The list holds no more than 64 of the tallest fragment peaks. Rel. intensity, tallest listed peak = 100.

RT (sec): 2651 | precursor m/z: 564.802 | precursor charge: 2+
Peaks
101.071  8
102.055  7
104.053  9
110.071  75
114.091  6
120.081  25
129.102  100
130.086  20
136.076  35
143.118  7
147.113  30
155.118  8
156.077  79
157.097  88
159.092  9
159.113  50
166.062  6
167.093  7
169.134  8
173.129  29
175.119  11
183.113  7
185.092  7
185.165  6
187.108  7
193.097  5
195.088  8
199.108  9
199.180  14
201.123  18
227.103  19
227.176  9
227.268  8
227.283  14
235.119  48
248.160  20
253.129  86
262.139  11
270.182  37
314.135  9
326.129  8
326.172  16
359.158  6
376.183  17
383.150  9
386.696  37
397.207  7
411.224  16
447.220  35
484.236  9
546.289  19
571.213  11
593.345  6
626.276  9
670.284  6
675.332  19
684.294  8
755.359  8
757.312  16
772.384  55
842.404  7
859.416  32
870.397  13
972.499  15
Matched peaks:
mz,ion
129.102,a1
157.097,b1
772.384,y7
270.182,b2
386.696,y7^2+
447.220,y4
859.416,y8
147.113,y1
130.086,y1-NH3
546.289,y5
675.332,y6
376.183,y3
326.172,int PEV
972.499,y9
262.139,y2
626.276,int PEVAND
314.135,int SPE
755.359,y7-NH3
397.207,int PEVA
102.055,immonium E
359.158,y3-NH3
Top hit: (+43.01)-LLSPEVANDK (good, 90%)
Share of listed intensity explained: 43% | Backbone bonds with an ion: 9 of 9 | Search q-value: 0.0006

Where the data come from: Cleaved with trypsin. Ion dissociation was performed by HCD.